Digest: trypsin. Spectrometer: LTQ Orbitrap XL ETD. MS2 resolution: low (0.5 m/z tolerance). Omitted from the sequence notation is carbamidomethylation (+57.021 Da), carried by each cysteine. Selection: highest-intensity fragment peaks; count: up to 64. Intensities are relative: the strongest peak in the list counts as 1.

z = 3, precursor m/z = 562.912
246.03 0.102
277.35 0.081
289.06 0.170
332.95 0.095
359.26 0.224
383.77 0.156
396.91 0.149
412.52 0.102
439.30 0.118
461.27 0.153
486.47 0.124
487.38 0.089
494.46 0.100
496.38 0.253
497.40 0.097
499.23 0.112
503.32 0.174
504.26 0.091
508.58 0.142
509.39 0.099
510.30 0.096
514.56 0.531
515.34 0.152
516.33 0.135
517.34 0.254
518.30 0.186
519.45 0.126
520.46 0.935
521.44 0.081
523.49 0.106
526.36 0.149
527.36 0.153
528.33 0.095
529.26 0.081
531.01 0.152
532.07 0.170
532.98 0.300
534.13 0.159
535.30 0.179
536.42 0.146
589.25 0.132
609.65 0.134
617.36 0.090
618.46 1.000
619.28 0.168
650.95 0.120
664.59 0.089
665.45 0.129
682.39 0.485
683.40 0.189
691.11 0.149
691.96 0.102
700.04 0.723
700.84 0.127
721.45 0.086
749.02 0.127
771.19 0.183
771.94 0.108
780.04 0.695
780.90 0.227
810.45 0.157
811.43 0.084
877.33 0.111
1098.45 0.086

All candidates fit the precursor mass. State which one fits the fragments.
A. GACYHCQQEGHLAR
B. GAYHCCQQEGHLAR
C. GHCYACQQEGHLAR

Pick A, GACYHCQQEGHLAR. Matches among the b and y ions: 18 for A, 15 for B and 15 for C.

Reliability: 0.99
Fragment matches:
y3 +LAR: 359.26
y4 +H: 496.38
y5++ +G: 277.35
y6 +E: 682.39
y7 +Q: 810.45
y9 +CQ: 1098.45
y10++ +H: 618.46
y11++ +Y: 700.04
y12++ +C: 780.04
y12+++: 520.46
b3 +GAC: 289.06
b5 +YH: 589.25
b7 +CQ: 877.33
b7++: 439.30
b8++ +Q: 503.32
b12++: 721.45
y5-H2O: 535.30
y4 M+1: 497.40
y6 M+1: 683.40
y7 M+1: 811.43